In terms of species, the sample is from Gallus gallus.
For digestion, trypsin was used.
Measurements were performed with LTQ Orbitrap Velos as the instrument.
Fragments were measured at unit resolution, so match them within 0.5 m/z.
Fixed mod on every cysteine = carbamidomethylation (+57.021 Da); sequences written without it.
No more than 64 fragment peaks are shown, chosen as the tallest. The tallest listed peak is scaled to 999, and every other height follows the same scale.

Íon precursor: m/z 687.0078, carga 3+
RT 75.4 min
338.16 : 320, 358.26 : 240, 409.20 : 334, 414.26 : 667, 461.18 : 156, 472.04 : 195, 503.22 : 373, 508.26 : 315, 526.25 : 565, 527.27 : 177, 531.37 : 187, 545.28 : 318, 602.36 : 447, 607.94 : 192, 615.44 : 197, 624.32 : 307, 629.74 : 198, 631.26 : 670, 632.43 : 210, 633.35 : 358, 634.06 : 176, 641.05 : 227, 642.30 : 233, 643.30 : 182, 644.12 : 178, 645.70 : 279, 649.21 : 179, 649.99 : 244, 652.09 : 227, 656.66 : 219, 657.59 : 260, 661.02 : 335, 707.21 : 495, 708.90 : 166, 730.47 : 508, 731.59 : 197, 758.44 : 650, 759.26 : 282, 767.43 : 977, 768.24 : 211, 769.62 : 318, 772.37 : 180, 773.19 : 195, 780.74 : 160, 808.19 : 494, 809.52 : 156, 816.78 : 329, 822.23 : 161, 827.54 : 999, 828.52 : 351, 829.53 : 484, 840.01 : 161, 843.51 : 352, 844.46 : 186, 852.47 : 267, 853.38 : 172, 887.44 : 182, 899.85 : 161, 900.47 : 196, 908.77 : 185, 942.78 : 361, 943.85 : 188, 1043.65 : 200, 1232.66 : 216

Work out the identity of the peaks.
y4: 503.22
y5 +Q: 631.26
y6 +V: 730.47
y7 +P: 827.54
y7^2: 414.26
y8^2 +D: 472.04
y9 +T: 1043.65
y11^2 +SQ: 629.74
y13^2 +DC: 767.43
y14^2 +V: 816.78
y15^2 +A: 852.47
b5: 526.25
b11: 1232.66
b15^2: 822.23
y7-H2O: 809.52
b3-H2O: 338.16
b4-H2O: 409.20
b11-H2O^2: 607.94
b17^2 or y8: 942.78
b5 M+1: 527.27
y5 M+1: 632.43
y6 M+1: 731.59
y7 M+1: 828.52

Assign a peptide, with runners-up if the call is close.
EILAVDCSQTDPVQSQLR (very high, 99%)

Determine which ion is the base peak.
mz=827.54; ion=y7; description=the last 7 residues (PVQSQLR), charge 1+

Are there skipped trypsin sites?
Count: 0.

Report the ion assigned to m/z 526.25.
It is b5 at m/z 526.25: the first 5 residues (EILAV), charge 1+.